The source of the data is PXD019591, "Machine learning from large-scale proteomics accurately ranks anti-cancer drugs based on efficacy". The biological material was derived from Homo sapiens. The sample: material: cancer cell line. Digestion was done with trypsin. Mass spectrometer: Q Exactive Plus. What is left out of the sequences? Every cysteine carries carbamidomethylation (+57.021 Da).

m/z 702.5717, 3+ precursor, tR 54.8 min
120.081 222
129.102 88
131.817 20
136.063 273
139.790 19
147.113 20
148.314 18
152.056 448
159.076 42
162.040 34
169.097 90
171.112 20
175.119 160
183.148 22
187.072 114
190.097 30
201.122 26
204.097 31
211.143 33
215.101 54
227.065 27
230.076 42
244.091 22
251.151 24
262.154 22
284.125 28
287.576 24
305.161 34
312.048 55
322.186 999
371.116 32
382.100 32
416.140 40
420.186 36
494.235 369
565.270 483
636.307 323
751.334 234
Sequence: VDS(+79.97)EGDFS(+79.97)ENDDAAGDFR
Probability correct: 90%
Modifications: phosphorylation on S3 and phosphorylation on S8 | Elemental formula: C79H114N22O42P2 | Precursor mass error: -0.2 ppm | Backbone bonds with an ion: 8 of 17 | From protein: A-kinase anchor protein 8 (AKAP8, O43823) | Measured neutral mass: 2104.693 Da | Order taken from the database: V1-D2, E4-D11, G15-D16
Assignments: immonium F 120.081, internal-EG-CO 159.076, y1 175.119, internal-EG 187.072, b2 215.101, internal-ND 230.076, internal-EN 244.091, b3-H3PO4 284.125, y2-NH3 305.161, y2 322.186, b3 382.100, internal-NDDA 416.140, y3-NH3 420.186, y4 494.235, y5 565.270, y6 636.307, y7 751.334